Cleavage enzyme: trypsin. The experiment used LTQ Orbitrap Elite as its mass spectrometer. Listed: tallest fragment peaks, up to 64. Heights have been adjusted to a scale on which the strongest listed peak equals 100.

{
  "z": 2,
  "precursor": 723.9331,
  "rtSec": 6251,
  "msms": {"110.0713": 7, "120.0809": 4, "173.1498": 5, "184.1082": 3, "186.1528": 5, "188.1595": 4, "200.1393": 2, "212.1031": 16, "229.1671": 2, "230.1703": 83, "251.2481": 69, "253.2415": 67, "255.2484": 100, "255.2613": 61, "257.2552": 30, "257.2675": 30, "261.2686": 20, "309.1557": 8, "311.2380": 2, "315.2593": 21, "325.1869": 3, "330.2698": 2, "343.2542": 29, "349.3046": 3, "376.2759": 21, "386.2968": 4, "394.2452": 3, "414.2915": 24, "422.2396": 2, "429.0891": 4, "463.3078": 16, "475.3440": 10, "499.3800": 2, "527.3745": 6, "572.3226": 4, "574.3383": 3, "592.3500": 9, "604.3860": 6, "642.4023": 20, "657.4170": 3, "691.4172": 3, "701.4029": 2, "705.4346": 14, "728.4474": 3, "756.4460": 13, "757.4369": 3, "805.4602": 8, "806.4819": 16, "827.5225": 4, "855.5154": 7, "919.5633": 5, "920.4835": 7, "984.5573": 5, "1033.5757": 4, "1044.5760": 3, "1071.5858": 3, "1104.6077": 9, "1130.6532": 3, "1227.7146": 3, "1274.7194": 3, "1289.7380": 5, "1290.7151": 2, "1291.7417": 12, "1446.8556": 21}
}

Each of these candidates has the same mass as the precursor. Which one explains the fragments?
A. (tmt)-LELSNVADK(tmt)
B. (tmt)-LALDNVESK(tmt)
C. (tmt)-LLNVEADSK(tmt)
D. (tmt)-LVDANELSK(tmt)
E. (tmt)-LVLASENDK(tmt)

B - (tmt)-LALDNVESK(tmt). b and y ions with a match: 4 for A, 16 for B, 7 for C, 7 for D and 4 for E.

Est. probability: 99%
Identified fragments: 230.1703 cleaved tag | 315.2593 a1 | 343.2542 b1 | 376.2759 y1 | 386.2968 a2 | 414.2915 b2 | 463.3078 y2 | 499.3800 a3 | 527.3745 b3 | 574.3383 y3-H2O | 592.3500 y3 | 642.4023 b4 | 691.4172 y4 | 728.4474 a5 | 756.4460 b5 | 805.4602 y5 | 827.5225 a6 | 855.5154 b6 | 920.4835 y6 | 984.5573 b7 | 1033.5757 y7 | 1071.5858 b8 | 1104.6077 y8 | 1446.8556 precursor